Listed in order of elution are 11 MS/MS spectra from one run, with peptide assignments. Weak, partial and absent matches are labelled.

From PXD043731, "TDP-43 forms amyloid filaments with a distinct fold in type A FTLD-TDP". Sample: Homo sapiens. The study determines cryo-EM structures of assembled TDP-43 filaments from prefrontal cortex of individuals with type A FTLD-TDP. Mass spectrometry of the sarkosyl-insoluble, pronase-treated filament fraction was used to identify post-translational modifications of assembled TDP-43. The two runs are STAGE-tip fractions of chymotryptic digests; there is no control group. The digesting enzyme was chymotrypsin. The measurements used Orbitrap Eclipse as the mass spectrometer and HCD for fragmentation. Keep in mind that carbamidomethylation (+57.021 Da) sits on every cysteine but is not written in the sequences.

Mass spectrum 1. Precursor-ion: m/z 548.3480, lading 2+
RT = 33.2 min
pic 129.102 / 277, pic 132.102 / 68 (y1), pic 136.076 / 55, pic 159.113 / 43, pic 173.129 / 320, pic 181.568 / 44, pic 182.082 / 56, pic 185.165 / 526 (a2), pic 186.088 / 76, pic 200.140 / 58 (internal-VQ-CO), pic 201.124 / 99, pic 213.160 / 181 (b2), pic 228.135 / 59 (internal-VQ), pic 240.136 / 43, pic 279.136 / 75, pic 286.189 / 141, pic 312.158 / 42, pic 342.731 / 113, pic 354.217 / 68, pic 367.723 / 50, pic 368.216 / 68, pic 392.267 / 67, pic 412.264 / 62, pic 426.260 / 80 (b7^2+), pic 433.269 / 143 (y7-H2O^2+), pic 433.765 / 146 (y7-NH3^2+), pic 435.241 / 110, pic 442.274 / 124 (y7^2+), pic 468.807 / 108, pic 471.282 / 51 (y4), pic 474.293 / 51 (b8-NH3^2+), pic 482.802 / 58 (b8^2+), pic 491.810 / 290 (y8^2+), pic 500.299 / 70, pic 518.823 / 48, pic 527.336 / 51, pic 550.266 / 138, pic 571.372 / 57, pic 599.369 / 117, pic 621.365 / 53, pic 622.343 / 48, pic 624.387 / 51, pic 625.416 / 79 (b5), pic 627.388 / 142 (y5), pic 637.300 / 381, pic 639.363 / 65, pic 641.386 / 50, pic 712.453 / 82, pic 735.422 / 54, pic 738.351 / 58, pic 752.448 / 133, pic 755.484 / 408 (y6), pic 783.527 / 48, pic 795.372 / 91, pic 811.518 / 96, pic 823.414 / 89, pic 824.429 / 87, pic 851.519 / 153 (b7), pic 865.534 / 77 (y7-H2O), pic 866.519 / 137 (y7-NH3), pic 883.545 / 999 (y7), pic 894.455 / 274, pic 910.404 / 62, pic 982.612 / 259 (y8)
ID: IVQKRPEIL (confident)
Intensity explained: 50%; Measured neutral mass: 1094.681 Da
Probable co-eluting peptide: SGRKAVIVKNIDDGTSDRPY (4+, m/z 548.54): y1 182.082 | y2 279.136 | y3 435.241 | b5 500.299 | y4 550.266 | b6 599.369 | y5 637.300 | b7 712.453 | y6 738.351 | y7 795.372 | b8 811.518

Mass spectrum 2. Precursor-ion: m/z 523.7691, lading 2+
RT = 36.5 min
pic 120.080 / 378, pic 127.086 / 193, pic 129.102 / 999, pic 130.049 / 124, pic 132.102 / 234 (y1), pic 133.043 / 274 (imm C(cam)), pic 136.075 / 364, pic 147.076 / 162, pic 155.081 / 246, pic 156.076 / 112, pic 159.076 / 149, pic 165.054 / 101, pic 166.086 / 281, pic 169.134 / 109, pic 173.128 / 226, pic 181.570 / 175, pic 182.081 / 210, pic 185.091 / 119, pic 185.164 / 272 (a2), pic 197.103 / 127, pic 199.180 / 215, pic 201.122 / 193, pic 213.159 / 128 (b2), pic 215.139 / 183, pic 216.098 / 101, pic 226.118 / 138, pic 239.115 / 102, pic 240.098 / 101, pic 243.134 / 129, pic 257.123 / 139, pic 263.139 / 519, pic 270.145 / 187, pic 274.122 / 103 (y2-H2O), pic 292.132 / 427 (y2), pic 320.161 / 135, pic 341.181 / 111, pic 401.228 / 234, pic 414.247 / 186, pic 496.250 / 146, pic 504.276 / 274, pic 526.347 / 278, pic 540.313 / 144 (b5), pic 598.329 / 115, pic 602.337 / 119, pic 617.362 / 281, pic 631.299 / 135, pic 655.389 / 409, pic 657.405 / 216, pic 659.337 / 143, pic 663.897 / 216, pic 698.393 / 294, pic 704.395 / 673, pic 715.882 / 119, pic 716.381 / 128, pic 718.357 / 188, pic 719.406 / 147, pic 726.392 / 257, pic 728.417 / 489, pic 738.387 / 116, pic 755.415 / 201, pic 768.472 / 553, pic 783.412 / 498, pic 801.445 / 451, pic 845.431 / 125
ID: LVQQASQCL (leaning)
Measured neutral mass: 1045.524 Da

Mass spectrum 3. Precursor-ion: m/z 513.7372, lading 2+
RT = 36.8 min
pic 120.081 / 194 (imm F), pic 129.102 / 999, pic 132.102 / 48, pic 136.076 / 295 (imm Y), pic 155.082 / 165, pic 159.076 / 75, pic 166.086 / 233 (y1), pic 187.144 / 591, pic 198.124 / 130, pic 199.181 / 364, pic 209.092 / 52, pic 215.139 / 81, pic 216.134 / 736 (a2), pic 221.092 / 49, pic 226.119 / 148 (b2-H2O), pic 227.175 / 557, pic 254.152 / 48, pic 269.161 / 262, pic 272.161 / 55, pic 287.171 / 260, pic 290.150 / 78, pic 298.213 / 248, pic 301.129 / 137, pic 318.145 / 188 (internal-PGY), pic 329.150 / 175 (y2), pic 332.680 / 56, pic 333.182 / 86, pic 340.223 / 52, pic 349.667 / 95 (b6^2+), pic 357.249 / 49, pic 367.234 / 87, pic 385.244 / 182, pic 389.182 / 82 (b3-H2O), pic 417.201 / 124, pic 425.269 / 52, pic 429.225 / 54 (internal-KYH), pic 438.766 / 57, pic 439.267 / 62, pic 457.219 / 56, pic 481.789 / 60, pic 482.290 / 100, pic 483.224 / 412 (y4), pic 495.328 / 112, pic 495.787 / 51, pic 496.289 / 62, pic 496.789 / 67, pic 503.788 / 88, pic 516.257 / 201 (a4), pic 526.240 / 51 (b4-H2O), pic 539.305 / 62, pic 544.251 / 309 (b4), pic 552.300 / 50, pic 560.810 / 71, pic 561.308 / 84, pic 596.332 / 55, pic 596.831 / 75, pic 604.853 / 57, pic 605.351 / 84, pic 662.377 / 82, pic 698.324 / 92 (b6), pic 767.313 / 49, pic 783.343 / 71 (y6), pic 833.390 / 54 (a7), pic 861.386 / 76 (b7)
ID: DKYHPGYF (confident)
Intensity explained: 36%; From protein: Large ribosomal subunit protein uL15 (RPL27A, P46776); Protein's organism: Homo sapiens; Measured neutral mass: 1025.460 Da

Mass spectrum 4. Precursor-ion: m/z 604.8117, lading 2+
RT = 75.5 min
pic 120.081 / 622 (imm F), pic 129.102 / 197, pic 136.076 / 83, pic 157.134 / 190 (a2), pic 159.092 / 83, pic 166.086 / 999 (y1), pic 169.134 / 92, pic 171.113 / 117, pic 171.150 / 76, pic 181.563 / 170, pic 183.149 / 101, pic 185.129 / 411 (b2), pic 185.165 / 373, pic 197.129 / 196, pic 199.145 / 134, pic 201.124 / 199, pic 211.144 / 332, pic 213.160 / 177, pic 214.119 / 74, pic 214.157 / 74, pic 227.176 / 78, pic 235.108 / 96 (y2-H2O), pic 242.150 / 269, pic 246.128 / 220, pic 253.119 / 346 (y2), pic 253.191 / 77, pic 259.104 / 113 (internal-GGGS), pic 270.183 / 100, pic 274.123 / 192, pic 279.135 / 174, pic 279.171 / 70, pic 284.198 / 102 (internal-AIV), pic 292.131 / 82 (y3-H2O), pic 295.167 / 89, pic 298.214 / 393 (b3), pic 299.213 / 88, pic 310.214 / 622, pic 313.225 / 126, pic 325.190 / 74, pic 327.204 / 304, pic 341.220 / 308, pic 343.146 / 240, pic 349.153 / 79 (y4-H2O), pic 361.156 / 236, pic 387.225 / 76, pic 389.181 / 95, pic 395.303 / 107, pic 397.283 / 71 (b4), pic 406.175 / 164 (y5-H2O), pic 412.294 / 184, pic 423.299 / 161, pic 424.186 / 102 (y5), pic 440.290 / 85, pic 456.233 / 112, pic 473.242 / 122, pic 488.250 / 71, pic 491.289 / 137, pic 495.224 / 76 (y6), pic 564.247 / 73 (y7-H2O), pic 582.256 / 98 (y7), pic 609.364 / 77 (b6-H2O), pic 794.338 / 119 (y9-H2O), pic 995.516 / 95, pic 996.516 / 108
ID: LAIVTESAGGGSF (confident)
Intensity explained: 37%; From protein: Coronin-2B (CORO2B, Q9UQ03); Protein's organism: Homo sapiens; Measured neutral mass: 1207.609 Da

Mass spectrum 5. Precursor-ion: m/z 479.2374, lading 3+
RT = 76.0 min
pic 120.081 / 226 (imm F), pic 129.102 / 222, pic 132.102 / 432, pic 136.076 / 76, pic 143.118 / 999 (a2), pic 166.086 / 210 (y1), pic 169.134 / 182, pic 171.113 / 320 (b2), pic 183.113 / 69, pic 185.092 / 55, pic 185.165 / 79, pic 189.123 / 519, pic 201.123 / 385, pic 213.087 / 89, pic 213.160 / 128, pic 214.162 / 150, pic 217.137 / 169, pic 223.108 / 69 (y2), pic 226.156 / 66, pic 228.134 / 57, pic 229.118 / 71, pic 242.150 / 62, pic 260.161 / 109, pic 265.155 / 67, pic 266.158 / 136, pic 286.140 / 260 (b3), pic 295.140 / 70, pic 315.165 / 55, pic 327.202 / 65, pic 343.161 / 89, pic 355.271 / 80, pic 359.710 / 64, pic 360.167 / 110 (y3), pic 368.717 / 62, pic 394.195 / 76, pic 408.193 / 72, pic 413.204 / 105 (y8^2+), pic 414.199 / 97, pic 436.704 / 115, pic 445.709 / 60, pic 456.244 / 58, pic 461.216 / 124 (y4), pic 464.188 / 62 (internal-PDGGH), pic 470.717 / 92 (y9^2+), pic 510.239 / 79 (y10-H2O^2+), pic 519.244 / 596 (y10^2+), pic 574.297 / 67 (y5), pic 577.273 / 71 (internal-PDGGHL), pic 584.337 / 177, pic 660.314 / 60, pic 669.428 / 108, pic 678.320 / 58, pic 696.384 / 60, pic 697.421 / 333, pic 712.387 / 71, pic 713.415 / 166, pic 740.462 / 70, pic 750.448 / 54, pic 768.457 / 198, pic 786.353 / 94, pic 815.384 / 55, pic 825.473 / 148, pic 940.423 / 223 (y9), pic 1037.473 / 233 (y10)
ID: GLDLPDGGHLTHGF (confident)
Intensity explained: 40%; From protein: Serine hydroxymethyltransferase, cytosolic (SHMT1, P34896); Protein's organism: Homo sapiens; Measured neutral mass: 1434.690 Da

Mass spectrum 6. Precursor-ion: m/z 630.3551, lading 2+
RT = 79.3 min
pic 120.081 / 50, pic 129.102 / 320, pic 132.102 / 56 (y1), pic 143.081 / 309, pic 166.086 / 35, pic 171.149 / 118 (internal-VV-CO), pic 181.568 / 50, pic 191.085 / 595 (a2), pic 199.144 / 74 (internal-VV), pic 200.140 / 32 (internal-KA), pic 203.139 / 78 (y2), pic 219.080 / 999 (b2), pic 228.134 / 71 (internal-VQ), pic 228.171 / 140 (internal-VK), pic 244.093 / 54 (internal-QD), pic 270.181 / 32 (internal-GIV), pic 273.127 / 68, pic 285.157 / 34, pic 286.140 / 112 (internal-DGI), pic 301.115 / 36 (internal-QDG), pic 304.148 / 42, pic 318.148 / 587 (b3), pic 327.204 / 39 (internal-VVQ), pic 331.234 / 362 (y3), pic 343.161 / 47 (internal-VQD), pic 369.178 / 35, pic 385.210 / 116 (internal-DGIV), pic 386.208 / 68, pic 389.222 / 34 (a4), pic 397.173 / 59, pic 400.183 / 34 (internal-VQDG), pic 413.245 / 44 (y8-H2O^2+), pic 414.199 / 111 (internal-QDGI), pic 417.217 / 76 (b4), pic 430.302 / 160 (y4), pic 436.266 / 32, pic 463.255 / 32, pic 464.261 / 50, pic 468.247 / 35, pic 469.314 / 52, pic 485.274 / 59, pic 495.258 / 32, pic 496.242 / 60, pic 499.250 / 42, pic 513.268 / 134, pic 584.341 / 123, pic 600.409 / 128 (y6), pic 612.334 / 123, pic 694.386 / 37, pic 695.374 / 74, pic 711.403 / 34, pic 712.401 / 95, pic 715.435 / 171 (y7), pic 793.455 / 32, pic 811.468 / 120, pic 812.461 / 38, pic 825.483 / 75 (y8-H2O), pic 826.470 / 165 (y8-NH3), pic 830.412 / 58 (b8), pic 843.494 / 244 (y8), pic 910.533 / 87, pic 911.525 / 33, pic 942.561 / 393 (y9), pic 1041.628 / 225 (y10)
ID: SMVVQDGIVKAL (confident)
Intensity explained: 70%; From protein: Peroxiredoxin-5, mitochondrial (PRDX5, P30044); Protein's organism: Homo sapiens; Measured neutral mass: 1258.696 Da

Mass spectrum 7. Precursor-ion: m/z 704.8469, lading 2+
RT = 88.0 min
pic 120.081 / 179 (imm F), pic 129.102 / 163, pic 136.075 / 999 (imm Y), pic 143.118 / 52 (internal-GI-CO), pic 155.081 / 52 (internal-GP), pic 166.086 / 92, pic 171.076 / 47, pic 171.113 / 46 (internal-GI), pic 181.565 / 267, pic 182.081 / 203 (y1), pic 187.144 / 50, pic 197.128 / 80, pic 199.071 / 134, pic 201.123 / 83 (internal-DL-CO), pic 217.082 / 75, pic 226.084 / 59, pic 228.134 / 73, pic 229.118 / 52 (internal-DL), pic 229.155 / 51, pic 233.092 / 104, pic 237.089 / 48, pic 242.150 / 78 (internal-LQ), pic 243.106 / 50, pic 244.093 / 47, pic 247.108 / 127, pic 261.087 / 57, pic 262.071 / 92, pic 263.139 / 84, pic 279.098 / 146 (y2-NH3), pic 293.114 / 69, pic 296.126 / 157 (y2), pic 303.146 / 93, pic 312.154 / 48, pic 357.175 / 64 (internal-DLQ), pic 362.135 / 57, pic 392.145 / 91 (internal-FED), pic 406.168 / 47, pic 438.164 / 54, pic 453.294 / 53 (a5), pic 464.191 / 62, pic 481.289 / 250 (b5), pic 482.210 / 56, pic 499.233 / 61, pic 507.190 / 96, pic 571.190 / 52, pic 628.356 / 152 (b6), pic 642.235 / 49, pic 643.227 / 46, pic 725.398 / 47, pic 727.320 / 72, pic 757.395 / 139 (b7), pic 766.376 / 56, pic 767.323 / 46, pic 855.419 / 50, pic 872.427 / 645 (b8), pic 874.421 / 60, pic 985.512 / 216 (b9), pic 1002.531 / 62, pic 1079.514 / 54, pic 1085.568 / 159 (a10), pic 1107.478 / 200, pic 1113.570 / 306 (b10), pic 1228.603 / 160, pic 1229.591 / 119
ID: RGPGIFEDLQNY (confident)
Intensity explained: 55%; From protein: Thioredoxin-related transmembrane protein 4 (TMX4, Q9H1E5); Protein's organism: Homo sapiens; Measured neutral mass: 1407.679 Da

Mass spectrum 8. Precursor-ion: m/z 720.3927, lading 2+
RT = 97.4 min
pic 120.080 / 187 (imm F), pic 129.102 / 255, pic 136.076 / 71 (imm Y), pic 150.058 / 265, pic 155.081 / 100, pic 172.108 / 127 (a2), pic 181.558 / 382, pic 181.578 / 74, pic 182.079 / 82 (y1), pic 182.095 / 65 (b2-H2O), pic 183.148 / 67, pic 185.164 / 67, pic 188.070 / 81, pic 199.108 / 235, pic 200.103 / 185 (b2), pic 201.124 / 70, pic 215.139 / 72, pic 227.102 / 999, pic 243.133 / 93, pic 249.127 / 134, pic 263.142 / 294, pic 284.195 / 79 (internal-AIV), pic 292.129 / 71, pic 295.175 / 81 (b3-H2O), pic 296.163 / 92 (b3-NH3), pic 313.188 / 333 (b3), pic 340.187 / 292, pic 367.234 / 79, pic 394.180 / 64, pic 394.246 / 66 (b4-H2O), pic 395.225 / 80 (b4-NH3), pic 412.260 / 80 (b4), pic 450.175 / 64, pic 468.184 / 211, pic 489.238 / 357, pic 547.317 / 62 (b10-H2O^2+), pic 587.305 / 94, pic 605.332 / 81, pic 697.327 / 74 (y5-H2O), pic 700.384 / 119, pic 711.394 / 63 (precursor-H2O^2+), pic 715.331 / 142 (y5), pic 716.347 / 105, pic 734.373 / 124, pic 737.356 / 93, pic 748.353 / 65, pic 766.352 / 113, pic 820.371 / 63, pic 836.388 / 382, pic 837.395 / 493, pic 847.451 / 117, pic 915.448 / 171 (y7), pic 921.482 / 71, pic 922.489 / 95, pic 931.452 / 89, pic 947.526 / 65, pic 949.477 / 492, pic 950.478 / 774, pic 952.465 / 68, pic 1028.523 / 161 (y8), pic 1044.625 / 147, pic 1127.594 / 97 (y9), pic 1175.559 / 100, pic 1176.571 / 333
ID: QAIVISLKEEFY (confident)
Intensity explained: 21%; From protein: Structural maintenance of chromosomes protein 1A (SMC1A, Q14683); Protein's organism: Homo sapiens; Measured neutral mass: 1438.771 Da

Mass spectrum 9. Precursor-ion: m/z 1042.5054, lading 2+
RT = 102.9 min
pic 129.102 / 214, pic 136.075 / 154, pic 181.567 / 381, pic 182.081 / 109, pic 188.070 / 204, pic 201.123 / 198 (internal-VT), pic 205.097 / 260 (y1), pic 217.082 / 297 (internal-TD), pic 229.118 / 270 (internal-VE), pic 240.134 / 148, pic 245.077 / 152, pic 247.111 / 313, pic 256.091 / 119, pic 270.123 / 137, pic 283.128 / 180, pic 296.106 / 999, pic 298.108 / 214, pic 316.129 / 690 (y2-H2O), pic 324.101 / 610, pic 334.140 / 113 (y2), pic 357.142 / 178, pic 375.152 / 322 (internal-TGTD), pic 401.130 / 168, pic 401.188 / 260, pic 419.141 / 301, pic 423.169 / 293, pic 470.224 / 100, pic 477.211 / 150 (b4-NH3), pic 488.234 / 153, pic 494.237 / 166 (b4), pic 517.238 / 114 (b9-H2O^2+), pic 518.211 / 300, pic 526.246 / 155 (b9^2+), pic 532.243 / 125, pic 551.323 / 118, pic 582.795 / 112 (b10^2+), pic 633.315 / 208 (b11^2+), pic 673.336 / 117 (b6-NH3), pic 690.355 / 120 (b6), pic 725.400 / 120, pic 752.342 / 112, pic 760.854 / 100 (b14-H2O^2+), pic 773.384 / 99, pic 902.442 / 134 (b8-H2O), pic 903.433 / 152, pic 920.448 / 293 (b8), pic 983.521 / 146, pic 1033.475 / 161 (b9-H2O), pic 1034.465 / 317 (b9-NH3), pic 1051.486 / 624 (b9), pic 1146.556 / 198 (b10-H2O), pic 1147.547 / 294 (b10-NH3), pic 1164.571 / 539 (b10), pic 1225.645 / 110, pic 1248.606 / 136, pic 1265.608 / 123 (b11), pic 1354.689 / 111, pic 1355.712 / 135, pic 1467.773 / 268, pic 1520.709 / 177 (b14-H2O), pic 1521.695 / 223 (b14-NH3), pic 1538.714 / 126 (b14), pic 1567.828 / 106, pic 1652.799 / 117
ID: QVEHPVTEMITGTDLVEW (confident)
Intensity explained: 47%; From protein: Methylcrotonoyl-CoA carboxylase subunit alpha, mitochondrial (MCCC1, Q96RQ3); Protein's organism: Homo sapiens; Measured neutral mass: 2082.996 Da

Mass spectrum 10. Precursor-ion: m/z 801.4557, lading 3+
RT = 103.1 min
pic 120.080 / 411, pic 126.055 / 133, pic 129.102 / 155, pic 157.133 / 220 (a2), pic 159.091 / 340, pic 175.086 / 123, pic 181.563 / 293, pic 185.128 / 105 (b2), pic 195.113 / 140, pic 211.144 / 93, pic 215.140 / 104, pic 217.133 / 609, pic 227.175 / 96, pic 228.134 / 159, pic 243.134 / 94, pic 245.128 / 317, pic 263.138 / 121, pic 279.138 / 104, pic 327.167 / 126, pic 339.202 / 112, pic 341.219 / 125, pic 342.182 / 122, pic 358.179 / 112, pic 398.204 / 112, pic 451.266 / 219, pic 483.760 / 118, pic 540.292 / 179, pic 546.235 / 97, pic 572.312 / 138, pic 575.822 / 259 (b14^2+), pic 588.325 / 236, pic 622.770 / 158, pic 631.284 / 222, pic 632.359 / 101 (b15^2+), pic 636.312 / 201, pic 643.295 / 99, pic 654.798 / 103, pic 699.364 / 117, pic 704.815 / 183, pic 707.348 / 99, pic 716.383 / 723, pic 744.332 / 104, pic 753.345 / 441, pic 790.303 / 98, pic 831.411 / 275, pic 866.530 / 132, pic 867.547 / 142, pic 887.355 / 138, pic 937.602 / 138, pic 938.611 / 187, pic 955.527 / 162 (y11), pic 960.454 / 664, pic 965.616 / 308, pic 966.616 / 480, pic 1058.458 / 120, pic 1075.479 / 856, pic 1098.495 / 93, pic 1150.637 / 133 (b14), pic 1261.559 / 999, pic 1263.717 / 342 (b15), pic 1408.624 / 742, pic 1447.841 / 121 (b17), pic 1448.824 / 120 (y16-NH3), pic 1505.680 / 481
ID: AIPSAAAAAAAAGRIAIPGLAGAGNSVL (tentative)
Measured neutral mass: 2401.345 Da

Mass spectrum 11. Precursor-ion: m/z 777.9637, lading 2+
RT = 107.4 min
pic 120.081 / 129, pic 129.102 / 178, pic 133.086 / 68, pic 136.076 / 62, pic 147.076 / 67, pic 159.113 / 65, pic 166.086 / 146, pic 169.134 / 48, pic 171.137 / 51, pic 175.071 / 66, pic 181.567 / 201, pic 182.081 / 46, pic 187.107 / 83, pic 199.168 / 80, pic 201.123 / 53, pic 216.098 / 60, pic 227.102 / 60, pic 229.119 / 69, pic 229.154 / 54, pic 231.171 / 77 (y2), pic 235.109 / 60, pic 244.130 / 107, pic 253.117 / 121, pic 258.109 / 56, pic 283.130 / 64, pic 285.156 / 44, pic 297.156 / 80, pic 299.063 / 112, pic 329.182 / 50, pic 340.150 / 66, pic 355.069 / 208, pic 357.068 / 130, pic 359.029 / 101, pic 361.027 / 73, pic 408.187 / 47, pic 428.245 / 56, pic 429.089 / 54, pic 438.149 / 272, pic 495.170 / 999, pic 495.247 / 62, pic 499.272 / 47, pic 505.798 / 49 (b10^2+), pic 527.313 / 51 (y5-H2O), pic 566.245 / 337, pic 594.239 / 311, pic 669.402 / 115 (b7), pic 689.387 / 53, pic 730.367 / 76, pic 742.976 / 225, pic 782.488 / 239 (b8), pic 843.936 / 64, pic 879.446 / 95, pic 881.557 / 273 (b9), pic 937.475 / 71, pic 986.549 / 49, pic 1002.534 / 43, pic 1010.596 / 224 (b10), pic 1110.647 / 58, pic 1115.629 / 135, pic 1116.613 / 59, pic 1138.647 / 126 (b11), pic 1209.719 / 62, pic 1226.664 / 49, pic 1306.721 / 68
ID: ALGRLASIVEQVSVL (fairly confident)
Intensity explained: 16%; From protein: Delta-1-pyrroline-5-carboxylate synthase (ALDH18A1, P54886); Protein's organism: Homo sapiens; Measured neutral mass: 1553.913 Da